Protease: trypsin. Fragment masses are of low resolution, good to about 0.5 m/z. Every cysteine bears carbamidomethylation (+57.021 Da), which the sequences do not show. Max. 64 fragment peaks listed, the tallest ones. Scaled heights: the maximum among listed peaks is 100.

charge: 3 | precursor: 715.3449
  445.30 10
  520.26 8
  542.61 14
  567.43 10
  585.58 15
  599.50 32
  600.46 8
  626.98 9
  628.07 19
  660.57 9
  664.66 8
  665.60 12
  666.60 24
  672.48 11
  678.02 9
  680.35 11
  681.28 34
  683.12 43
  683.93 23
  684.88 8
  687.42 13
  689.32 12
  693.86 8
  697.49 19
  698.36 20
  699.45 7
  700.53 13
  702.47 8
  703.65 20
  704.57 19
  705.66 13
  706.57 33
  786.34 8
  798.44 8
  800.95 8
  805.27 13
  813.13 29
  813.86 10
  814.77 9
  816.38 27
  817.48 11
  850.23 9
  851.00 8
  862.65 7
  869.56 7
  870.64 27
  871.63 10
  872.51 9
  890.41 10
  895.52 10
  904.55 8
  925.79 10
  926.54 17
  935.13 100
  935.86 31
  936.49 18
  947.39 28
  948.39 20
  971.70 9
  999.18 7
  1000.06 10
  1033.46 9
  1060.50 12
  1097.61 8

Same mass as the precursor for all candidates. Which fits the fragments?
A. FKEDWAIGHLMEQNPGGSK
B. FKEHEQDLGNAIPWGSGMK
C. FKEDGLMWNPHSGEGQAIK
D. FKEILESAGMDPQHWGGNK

The answer is A.

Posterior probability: 0.99
Explained peaks:
mz,ion
445.30,y5
520.26,b4
542.61,b9++ or y15+++
599.50,y11++ or b10++
628.07,y12++
687.42,y7
689.32,b5-NH3
706.57,b5
798.44,y8-H2O
813.13,y15++
816.38,y8
817.48,y8 isotope
870.64,y16++
890.41,b7
935.13,y17++
947.39,y9 or b8
999.18,y18++
1060.50,y10